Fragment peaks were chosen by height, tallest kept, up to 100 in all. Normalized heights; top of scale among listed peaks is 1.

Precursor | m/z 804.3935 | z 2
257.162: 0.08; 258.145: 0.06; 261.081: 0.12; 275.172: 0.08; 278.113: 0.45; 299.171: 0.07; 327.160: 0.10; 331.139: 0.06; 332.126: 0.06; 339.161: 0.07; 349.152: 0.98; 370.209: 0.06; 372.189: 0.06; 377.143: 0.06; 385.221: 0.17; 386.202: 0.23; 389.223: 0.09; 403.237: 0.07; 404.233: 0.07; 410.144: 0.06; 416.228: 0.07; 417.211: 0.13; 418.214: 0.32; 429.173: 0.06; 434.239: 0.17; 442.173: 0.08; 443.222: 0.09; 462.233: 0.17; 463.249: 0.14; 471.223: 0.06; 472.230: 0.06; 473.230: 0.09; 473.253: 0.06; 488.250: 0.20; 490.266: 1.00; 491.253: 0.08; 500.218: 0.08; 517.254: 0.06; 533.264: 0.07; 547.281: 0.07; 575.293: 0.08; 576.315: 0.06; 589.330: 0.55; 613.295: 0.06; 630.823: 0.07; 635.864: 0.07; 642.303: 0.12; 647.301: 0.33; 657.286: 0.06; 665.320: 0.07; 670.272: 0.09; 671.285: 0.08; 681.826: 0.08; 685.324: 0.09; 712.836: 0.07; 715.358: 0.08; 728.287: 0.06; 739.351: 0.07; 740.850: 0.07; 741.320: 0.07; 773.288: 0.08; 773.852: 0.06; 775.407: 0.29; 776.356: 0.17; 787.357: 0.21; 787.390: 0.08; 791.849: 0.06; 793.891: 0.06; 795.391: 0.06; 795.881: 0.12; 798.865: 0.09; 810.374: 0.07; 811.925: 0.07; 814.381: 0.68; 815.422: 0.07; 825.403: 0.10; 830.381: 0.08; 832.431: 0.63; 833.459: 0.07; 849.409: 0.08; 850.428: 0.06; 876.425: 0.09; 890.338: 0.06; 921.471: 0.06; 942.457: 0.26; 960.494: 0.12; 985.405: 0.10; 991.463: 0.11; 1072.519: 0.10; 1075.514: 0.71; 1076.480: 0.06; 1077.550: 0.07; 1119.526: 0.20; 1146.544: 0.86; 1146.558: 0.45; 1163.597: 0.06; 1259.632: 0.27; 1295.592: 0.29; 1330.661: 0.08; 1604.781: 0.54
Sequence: YNALADQGWVSQQK
Match confidence: 99%
PTMs: none; Molecular formula: C71H106N20O23; Error: -0.9 ppm; Matched intensity: 47%; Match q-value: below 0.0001
Identified fragments: 490.266 = y4, 349.152 = b3, 1075.514 = y9, 832.431 = y7, 589.330 = y5, 278.113 = b2, 1146.558 = y10, 775.407 = y6, 1259.632 = y11, 386.202 = y3-17, 434.239 = a4, 385.221 = y3-18, 462.233 = b4, 776.356 = b7, 960.494 = y8, 795.881 = precursor-17(2+), 473.230 = y4-17, 443.222 = VSQQ internal, 1330.661 = y12, 275.172 = y2, 257.162 = y2-18, 403.237 = y3, 299.171 = NAL internal, 533.264 = b5, 332.126 = b3-17, 795.391 = precursor-18(2+), 472.230 = y8-17(2+), 331.139 = b3-18, 370.209 = NALA internal, 258.145 = y2-17

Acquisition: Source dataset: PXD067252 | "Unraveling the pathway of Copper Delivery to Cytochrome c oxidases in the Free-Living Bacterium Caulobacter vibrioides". The sample was prepared from Caulobacter vibrioides NA1000. Conditions of this sample: strain: NA1000; material: whole cells. Proteins were cut into peptides with trypsin. Source instrument: timsTOF Pro.